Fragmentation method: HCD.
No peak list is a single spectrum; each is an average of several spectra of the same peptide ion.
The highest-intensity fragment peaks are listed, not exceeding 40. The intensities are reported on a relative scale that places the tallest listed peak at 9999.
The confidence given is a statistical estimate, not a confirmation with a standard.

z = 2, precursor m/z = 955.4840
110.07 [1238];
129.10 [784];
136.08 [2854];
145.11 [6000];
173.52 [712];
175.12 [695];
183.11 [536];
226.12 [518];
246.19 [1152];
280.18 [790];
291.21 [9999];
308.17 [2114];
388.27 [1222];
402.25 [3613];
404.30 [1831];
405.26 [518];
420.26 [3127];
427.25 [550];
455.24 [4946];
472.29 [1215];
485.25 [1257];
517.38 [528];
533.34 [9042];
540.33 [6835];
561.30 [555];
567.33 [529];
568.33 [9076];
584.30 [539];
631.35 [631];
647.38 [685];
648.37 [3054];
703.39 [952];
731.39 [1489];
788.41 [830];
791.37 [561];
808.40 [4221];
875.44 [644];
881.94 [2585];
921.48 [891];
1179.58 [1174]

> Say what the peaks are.
immonium Y	136.08
tag ion	145.11
a1	280.18
y1	291.21
b1	308.17
y2-18	402.25
y2	420.26
a2	427.25
b2	455.24
y3	533.34
a3	540.33
b3	568.33
y4	648.37
a4	703.39
b4	731.39
b5	788.41
y5-17	791.37
y5	808.40
b6	875.44
y6	921.48
y9	1179.58

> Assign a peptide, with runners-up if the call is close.
[iTRAQ4plex]-YFIYGSNIC[Carbamidomethyl]DLEK[iTRAQ4plex] (prob. 0.99)

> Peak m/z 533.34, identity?
m/z 533.34 is labelled y3, which refers to the last 3 residues (LEK), charge 1+.

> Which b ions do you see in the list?
b1, b2, b3, b4, b5 and b6.

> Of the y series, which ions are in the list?
y1, y2, y3, y4, y5, y6 and y9.